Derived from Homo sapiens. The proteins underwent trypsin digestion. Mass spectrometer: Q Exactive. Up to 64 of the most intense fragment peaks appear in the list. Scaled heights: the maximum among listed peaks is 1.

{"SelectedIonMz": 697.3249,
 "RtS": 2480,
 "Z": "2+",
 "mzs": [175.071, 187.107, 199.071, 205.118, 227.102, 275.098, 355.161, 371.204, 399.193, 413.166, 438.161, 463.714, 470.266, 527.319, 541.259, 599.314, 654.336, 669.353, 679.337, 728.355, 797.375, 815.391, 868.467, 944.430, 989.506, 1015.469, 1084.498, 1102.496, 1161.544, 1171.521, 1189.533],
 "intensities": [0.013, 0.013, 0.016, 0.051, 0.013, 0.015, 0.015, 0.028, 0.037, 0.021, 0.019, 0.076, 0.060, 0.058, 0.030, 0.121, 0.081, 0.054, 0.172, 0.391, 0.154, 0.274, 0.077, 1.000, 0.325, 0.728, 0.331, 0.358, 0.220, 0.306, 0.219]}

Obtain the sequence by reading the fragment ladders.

The precursor has m/z 697.3249 and charge 2+, which gives a neutral mass of 1392.635 Da.

b series, read from the N-terminus, beginning at a proton (1.007):
b? 371.204: +370.197 = a gap, not read here
b? 470.266: +99.062 = V
b? 599.314: +129.048 = E
b? 728.355: +129.041 = E
b? 815.391: +87.036 = S
b? 944.430: +129.039 = E
b? 1015.469: +71.039 = A
b? 1102.496: +87.027 = S
b? 1189.533: +87.037 = S
Between the last b ion and the whole peptide (MH+ - H2O): 186.10 = a gap that could be W, or S + V

That gives [gap 370.197]VEESEASS[gap 186.10]; these steps do not settle the rest.

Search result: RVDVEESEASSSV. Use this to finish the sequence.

370.197: RVD, 370.196 by calculation
186.10: SV, 186.100 by calculation
Peptide mass: 1392.637 Da (calculated).

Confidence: almost certain
Peak identities: 944.430: b8; 1015.469: b9; 728.355: b6; 1102.496: b10; 1084.498: b10-18; 1171.521: b11-18; 815.391: b7; 1161.544: a11; 1189.533: b11; 797.375: b7-18; 599.314: b5; 463.714: b8-18^2; 470.266: b4; 205.118: y2; 399.193: b7-18^2; 371.204: b3; 175.071: SS internal; 187.107: y2-18